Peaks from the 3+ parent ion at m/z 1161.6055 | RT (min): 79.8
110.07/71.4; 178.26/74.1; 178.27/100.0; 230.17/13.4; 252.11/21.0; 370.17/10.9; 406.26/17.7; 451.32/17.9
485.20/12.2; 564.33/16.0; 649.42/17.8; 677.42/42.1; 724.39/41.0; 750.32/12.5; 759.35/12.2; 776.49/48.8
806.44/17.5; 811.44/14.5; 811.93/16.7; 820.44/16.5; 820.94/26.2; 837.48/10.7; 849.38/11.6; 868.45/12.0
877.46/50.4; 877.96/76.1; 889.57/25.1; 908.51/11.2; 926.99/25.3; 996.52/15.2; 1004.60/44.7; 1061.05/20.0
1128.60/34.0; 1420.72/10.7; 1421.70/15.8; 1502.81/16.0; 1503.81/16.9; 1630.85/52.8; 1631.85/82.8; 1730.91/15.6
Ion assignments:
| m/z | ion |
|---|---|
| 724.39 | y6 |
| 837.48 | y7 |
| 908.51 | y8 |
| 1128.60 | y10 |
| 1630.85 | y14 |
| 406.26 | b1 |
| 564.33 | b3 |
| 677.42 | b4 |
| 776.49 | b5 |
| 889.57 | b6 |
| 1004.60 | b7 |
| 1502.81 | b13 |
| 820.44 | b14 2+ |
| 877.46 | b15 2+ |
| 926.99 | b16 2+ |
| 811.44 | b14-H2O 2+ |
| 868.45 | b15-H2O 2+ |
| 649.42 | a4 |
| 252.11 | int. HN |
| 110.07 | Imm-H |
| 811.93 | b14-H2O 2+ 13C |
| 820.94 | b14 2+ 13C |
| 877.96 | b15 2+ 13C |
| 1503.81 | b13 13C |
| 1631.85 | y14 13C |
Likeliest peptide: [+304.2071]-TTGIVLDSGD[-18.0106]GVTHNVPIYEGYALPHAIMR
Confidence: tentative
Other contenders: [+304.2071]-TTGIVLDS[-18.0106]GDGVTHNVPIYEGYALPHAIMR, doubtful; [+304.2071]-TTGIVLDSGDGVT[-18.0106]HNVPIYEGYALPHAIMR, doubtful
Precursor neutral mass: 3481.795 Da

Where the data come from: The sample material stems from Mus musculus. Cleavage enzyme: trypsin. Precursors were fragmented using HCD; instrument: Orbitrap Fusion Lumos.